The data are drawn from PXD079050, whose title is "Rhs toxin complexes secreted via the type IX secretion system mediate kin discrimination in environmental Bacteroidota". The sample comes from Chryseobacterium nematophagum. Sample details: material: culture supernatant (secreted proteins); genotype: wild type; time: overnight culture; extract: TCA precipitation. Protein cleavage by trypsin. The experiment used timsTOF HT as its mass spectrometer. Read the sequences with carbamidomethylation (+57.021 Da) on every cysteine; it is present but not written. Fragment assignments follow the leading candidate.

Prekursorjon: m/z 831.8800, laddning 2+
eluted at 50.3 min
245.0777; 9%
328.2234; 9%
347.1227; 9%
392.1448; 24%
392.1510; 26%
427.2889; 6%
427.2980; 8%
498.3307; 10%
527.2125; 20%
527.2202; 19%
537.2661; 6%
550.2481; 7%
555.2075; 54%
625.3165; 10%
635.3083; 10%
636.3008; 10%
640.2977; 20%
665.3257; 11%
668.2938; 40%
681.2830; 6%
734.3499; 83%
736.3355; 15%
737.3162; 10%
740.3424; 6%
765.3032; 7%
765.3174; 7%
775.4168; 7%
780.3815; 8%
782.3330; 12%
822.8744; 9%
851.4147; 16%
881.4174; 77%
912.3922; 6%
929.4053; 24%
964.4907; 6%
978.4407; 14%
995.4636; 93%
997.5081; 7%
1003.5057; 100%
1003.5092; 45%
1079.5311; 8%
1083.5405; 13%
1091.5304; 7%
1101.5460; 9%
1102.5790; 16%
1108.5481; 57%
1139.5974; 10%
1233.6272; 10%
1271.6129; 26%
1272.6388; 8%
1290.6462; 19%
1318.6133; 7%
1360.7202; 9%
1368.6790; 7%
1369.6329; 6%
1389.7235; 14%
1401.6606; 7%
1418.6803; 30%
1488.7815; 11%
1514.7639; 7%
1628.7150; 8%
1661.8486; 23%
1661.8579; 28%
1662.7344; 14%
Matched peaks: 734.35 -> y7 | 881.42 -> y8 +F | 995.46 -> y9 +N | 1108.55 -> y10 +I | 1271.61 -> y11 +Y | 636.30 -> y11++ | 1418.68 -> y12 +F | 245.08 -> b2 +N(deam)E | 392.14 -> b3 +F | 555.21 -> b4 +Y | 668.29 -> b5 +I | 782.33 -> b6 +N | 929.41 -> b7 +F | 978.44 -> y9-NH3 | 1091.53 -> y10-NH3 | 1401.66 -> y12-NH3 | 765.30 -> b6-NH3 | 527.21 -> a4 | 640.30 -> a5 | 822.87 -> parent-H2O++
Sequences that fit: {"N(deam)EFYINFPSNTMGK": 0.85}
Modifications: deamidation on N1
Calculated mass: 1661.7396 Da
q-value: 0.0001
From protein: T9SS C-terminal target domain-containing protein (D1632_13320, A0A3M7L755)
Organism: Chryseobacterium nematophagum
Measured neutral mass: 1661.745 Da
Order not shown by the fragments: N1-E2, P8-K14